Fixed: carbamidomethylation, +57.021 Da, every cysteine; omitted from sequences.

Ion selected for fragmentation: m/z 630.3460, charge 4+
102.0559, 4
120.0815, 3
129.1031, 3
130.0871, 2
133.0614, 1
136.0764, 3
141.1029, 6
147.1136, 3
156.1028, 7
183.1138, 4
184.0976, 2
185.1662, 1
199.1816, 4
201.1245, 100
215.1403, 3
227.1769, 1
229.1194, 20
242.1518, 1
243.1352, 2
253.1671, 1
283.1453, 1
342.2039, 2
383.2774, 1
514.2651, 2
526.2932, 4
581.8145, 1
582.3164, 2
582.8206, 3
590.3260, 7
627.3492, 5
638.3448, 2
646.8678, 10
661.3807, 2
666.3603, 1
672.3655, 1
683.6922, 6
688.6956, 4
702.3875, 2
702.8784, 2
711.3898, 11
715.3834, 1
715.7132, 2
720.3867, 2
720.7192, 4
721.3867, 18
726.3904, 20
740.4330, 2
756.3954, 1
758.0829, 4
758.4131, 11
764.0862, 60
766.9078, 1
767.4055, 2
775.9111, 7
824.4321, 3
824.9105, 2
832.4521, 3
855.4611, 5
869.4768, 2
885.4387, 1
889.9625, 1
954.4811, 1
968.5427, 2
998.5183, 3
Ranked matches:
1. DIILREDLEELQARYPNRFK [high]
PTMs: none
Monoisotopic mass: 2517.3340 Da
Matched intensity: 76%
Cleavages seen: 13 of 19
Protein's organism: Homo sapiens
Order not shown by the fragments: D1-I2, A13-Y15, P16-F19
Peak annotations:
102.0559, 4 (immonium E)
120.0815, 3 (immonium F)
129.1031, 3 (y1-H2O)
130.0871, 2 (y1-NH3)
133.0614, 1 (unassigned)
136.0764, 3 (immonium Y)
141.1029, 6 (unassigned)
147.1136, 3 (y1)
156.1028, 7 (unassigned)
183.1138, 4 (unassigned)
184.0976, 2 (unassigned)
185.1662, 1 (unassigned)
199.1816, 4 (int II-CO)
201.1245, 100 (a2)
215.1403, 3 (int LE-CO)
227.1769, 1 (int II)
229.1194, 20 (b2)
242.1518, 1 (int LQ)
243.1352, 2 (int LE)
253.1671, 1 (unassigned)
283.1453, 1 (unassigned)
342.2039, 2 (b3)
383.2774, 1 (int ILR)
514.2651, 2 (int LRED)
526.2932, 4 (y8^2+)
581.8145, 1 (y9-NH3^2+)
582.3164, 2 (y9-NH3^2+ iso1)
582.8206, 3 (unassigned)
590.3260, 7 (y9^2+)
627.3492, 5 (unassigned)
638.3448, 2 (unassigned)
646.8678, 10 (y10^2+)
661.3807, 2 (y5)
666.3603, 1 (unassigned)
672.3655, 1 (unassigned)
683.6922, 6 (unassigned)
688.6956, 4 (y16^3+)
702.3875, 2 (y11-H2O^2+)
702.8784, 2 (y11-NH3^2+)
711.3898, 11 (y11^2+)
715.3834, 1 (unassigned)
715.7132, 2 (unassigned)
720.3867, 2 (unassigned)
720.7192, 4 (unassigned)
721.3867, 18 (unassigned)
726.3904, 20 (y17^3+)
740.4330, 2 (b6)
756.3954, 1 (unassigned)
758.0829, 4 (unassigned)
758.4131, 11 (unassigned)
764.0862, 60 (y18^3+)
766.9078, 1 (y12-H2O^2+)
767.4055, 2 (y12-H2O^2+ iso1)
775.9111, 7 (y12^2+)
824.4321, 3 (unassigned)
824.9105, 2 (unassigned)
832.4521, 3 (y13^2+)
855.4611, 5 (b7)
869.4768, 2 (unassigned)
885.4387, 1 (unassigned)
889.9625, 1 (y14^2+)
954.4811, 1 (y15^2+)
968.5427, 2 (b8)
998.5183, 3 (unassigned)

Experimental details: Biological source: Homo sapiens. Proteins were cut into peptides with trypsin. Fragmented using HCD.